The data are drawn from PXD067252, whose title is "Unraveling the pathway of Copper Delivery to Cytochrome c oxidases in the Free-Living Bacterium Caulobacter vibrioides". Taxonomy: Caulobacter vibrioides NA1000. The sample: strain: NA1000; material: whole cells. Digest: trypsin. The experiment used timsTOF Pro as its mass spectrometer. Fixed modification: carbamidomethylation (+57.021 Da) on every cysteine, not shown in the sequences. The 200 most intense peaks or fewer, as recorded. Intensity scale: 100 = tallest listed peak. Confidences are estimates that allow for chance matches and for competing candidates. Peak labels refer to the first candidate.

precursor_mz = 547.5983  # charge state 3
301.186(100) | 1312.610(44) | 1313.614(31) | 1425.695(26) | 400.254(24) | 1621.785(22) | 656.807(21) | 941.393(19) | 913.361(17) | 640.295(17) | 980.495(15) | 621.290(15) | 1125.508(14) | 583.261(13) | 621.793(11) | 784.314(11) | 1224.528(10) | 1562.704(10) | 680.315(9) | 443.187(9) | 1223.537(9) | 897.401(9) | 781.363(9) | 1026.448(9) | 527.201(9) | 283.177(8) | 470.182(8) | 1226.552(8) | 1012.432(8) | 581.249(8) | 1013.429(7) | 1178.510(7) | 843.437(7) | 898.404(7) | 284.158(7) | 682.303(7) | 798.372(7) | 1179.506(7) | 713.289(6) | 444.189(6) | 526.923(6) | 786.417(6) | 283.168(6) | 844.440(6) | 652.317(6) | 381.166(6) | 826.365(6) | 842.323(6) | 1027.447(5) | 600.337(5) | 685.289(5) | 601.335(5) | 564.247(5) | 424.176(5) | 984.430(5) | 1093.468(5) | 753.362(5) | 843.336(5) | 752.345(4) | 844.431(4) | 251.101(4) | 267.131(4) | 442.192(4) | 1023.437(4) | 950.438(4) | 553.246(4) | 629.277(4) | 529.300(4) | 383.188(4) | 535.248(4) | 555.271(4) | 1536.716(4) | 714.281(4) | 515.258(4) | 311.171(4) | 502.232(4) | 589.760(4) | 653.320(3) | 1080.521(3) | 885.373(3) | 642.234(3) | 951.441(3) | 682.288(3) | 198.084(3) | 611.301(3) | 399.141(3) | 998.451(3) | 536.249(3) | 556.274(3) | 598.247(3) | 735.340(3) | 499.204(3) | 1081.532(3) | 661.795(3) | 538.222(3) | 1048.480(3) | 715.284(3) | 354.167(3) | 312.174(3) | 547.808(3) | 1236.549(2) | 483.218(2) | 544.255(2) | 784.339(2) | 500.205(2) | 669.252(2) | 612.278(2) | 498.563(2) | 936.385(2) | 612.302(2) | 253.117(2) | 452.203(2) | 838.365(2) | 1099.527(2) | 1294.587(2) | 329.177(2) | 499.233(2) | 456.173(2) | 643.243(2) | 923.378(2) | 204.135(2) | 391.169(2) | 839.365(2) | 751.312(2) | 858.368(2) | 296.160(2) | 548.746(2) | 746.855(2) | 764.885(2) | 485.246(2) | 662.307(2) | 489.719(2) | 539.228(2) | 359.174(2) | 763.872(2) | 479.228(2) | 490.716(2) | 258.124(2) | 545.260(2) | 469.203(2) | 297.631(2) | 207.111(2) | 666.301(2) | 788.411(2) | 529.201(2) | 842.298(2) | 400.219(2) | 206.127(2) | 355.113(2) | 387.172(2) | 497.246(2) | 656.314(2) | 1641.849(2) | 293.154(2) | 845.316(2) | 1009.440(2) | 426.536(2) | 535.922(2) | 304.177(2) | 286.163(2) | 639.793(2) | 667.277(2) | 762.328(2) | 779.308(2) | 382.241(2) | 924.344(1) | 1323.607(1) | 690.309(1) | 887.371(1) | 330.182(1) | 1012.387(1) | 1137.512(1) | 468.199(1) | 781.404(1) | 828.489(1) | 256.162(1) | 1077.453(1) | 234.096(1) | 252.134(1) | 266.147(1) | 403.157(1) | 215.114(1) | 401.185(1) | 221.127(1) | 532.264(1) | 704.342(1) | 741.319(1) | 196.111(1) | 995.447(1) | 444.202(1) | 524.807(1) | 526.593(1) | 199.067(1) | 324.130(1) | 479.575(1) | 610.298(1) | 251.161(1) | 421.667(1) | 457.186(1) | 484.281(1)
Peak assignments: y2 (204.135) | y3 (301.186) | y4 (400.254) | y5 (529.300) | y6 (600.337) | y7 (786.417) | y8 (843.437) | y9 (980.495) | y11^2+ (621.290) | y12 (1312.610) | y12^2+ (656.807) | y13 (1425.695) | y14^2+ (763.872) | b3 (329.177) | b4 (400.219) | y3-H2O (283.177) | y3-NH3 (284.158) | y10-H2O^2+ (532.264) | y12-H2O (1294.587) | y13-H2O^2+ (704.342) | b2-H2O (198.084) | b3-H2O (311.171) | b4-NH3 (383.188) | b7-NH3^2+ (391.169) | b8-NH3 (838.365) | b9-H2O (1023.437) | b11-H2O (1223.537) | b11-NH3 (1224.528) | b11-H2O^2+ (612.278) | b12-H2O^2+ (661.795) | int WA (258.124) | int HGW (381.166) | int GWAE (444.189) | int HGWA (452.203) | int ACTH (470.182) | y11^2+ isotope (621.793) | b8-NH3 isotope (839.365) | y8 isotope (844.440) | y12 isotope (1313.614)
Candidate: NTLACTHGWAEVPGK
Confidence: high
Calculated mass: 1639.7777 Da
Matched intensity: 41%
Cleavages seen: 12 of 14
Source protein: Succinate dehydrogenase iron-sulfur subunit (CCNA_03641, A0A0H3CC40)
Organism: Caulobacter vibrioides
Precursor neutral mass: 1639.773 Da
Order not shown by the fragments: C5-T6, G14-K15